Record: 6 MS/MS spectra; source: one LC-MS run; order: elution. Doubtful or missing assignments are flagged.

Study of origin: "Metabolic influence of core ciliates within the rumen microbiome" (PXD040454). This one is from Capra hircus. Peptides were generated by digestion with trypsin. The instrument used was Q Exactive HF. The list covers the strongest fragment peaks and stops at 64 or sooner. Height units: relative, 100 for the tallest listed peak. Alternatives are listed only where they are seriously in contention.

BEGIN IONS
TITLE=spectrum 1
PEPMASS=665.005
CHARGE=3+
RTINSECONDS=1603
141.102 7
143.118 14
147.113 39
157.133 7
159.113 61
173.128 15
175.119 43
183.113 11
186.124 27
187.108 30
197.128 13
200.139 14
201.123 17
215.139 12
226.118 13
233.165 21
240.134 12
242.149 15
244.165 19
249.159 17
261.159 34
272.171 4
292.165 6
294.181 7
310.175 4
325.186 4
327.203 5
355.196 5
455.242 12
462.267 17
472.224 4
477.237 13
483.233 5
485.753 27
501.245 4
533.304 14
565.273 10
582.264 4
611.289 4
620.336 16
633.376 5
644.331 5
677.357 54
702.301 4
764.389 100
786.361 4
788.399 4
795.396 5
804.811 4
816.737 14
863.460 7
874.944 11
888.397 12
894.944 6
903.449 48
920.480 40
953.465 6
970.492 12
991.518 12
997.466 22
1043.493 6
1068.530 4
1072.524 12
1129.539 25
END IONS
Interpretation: SVGSC[Carbamidomethyl]RGPSLAGVSGSASSIR picked at isotope +1
Assignment confidence: very high, 99%
Peak labels: 159.113: a2 | 173.128: internal SL-CO | 175.119: y1 | 183.113: internal SL-H2O | 187.108: b2 | 201.123: internal SL | 226.118: b3-H2O | 242.149: internal LAG | 355.196: internal GPSL | 462.267: y4 | 501.245: b10^2 | 533.304: y5 | 565.273: b12^2 | 620.336: y6 | 677.357: y7 | 764.389: y8 | 863.460: y9 | 874.944: y18^2 | 888.397: b9 | 894.944: y19-NH3^2 | 903.449: y19^2 | 920.480: y10 | 991.518: y11 | 1072.524: b11 | 1129.539: b12

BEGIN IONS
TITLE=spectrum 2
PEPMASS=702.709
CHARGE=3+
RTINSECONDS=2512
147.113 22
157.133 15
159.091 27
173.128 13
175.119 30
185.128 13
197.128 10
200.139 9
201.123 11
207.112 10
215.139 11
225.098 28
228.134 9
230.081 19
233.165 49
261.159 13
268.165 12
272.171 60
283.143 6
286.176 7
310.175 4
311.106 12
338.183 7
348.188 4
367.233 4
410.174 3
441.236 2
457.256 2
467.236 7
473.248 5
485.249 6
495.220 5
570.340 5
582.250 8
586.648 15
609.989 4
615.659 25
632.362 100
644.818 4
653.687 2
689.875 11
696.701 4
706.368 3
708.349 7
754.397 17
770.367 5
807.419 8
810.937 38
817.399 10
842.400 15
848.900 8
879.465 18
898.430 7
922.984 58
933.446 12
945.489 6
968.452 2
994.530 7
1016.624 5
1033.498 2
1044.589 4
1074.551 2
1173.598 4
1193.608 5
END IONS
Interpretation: FISHLEDIRYAGQSTVLR picked at isotope +1
Assignment confidence: high, 90%
Peak labels: 173.128: internal IS-CO | 175.119: y1 | 201.123: internal IS | 225.098: internal SH | 233.165: a2 | 261.159: b2 | 338.183: internal ISH | 348.188: b3 | 457.256: a4 | 467.236: b4-H2O | 485.249: b4 | 495.220: internal HLED | 586.648: y15^3 | 615.659: y16^3 | 632.362: y11^2 | 689.875: y12^2 | 696.701: prec-NH3^3 | 754.397: y13^2 | 810.937: y14^2 | 842.400: b7 | 879.465: y15^2 | 922.984: y16^2 | 994.530: y9

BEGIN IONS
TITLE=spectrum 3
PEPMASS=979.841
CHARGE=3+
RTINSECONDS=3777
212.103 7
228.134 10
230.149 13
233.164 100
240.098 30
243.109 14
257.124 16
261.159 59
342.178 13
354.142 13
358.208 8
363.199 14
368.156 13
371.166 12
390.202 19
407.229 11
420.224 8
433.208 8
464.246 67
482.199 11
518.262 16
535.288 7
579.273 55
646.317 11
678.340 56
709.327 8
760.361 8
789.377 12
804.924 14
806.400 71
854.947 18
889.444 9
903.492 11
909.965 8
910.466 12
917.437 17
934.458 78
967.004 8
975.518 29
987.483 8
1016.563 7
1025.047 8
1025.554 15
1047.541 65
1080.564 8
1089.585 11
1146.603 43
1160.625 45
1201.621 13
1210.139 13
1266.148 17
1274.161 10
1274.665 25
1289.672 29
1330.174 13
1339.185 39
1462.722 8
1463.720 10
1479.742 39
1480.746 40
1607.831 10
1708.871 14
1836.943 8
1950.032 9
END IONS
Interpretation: no confident match

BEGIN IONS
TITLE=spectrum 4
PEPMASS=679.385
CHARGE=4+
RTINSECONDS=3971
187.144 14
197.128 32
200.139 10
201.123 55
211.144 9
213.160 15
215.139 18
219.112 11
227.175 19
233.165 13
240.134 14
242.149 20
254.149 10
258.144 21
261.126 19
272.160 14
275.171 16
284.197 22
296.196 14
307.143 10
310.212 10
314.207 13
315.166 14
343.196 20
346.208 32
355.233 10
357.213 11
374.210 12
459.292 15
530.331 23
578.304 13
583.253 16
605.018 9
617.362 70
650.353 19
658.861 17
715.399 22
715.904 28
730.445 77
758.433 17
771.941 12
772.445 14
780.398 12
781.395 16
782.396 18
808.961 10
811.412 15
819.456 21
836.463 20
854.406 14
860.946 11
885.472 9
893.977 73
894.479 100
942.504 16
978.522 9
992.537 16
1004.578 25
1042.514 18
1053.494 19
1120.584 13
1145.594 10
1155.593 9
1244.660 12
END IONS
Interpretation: VKEWVNLNHPVLLEDPVLSAIAQK picked at isotope +2
Assignment confidence: very high, 99%
Peak labels: 211.144: b2-NH3 | 254.149: internal LSA-H2O | 258.144: y2-NH3 | 272.160: internal LSA | 275.171: y2 | 310.212: internal PVL | 343.196: internal SAIA | 346.208: y3 | 357.213: b3 | 459.292: y4 | 530.331: y5 | 617.362: y6 | 658.861: b11^2 | 715.399: b12^2 | 715.904: b12^2 isotope | 730.445: y7 | 771.941: b13^2 | 772.445: b13^2 isotope | 836.463: b14^2 | 885.472: b15-NH3^2 | 893.977: b15^2 | 894.479: b15^2 isotope | 942.504: b16^2 | 1120.584: b9

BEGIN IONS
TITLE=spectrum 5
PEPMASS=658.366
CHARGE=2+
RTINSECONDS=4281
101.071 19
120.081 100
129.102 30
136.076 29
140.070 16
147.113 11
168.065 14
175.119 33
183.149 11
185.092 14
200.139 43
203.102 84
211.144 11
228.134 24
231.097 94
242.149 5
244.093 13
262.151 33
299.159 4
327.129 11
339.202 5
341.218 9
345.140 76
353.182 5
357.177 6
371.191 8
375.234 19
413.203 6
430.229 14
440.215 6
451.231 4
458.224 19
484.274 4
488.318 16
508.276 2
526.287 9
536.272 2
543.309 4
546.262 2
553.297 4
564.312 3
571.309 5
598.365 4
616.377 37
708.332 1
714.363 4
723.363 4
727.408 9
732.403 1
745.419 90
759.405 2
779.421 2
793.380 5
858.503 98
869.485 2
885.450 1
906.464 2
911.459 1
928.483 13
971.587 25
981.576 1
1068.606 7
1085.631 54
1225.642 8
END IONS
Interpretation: TENLLEQLISR
Assignment confidence: very high, 99%
Peak labels: 101.071: imm Q | 175.119: y1 | 200.139: internal NL-CO | 203.102: a2 | 228.134: internal NL | 231.097: b2 | 242.149: internal QL | 244.093: internal EN | 262.151: y2 | 327.129: b3-H2O | 341.218: internal NLL | 345.140: b3 | 353.182: internal LEQ-H2O | 357.177: internal ENL | 371.191: internal LEQ | 375.234: y3 | 430.229: a4 | 440.215: b4-H2O | 458.224: b4 | 484.274: internal LLEQ | 488.318: y4 | 543.309: a5 | 553.297: b5-H2O | 571.309: b5 | 598.365: y5-H2O | 616.377: y5 | 727.408: y6-H2O | 745.419: y6 | 858.503: y7 | 971.587: y8 | 1068.606: y9-NH3 | 1085.631: y9

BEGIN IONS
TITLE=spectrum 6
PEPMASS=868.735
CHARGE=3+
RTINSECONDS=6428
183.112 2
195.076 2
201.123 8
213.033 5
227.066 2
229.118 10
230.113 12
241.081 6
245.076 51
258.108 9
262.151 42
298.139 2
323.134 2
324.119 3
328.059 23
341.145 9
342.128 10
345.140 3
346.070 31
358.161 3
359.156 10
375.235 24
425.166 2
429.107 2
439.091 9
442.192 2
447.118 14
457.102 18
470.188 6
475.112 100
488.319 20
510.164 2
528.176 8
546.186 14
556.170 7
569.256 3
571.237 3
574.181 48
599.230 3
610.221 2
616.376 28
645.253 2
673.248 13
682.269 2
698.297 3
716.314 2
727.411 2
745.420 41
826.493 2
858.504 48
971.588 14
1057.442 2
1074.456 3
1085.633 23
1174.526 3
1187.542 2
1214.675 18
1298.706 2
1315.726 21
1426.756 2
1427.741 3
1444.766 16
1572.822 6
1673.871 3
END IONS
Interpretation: C[Pyro-carbamidomethyl]SDEVVEETQETENLLEQLISR
Assignment confidence: moderate, 75%
Other possibilities: another sequence or form, very low, 25%
Peak labels: 183.112: internal IS-H2O | 201.123: internal IS | 213.033: b2-H2O | 227.066: internal DE-H2O | 229.118: internal EV | 230.113: internal TQ | 245.076: internal DE | 258.108: internal QE | 262.151: y2 | 328.059: b3-H2O | 341.145: internal ETQ-H2O | 345.140: internal TEN | 346.070: b3 | 358.161: internal VEE | 359.156: internal ETQ | 375.235: y3 | 447.118: a4 | 457.102: b4-H2O | 475.112: b4 | 488.319: y4 | 546.186: a5 | 556.170: b5-H2O | 574.181: b5 | 616.376: y5 | 645.253: a6 | 673.248: b6 | 727.411: y6-H2O | 745.420: y6 | 858.504: y7 | 971.588: y8 | 1085.633: y9 | 1214.675: y10 | 1298.706: y11-NH3 | 1315.726: y11 | 1426.756: y12-H2O | 1427.741: y12-NH3 | 1444.766: y12 | 1572.822: y13 | 1673.871: y14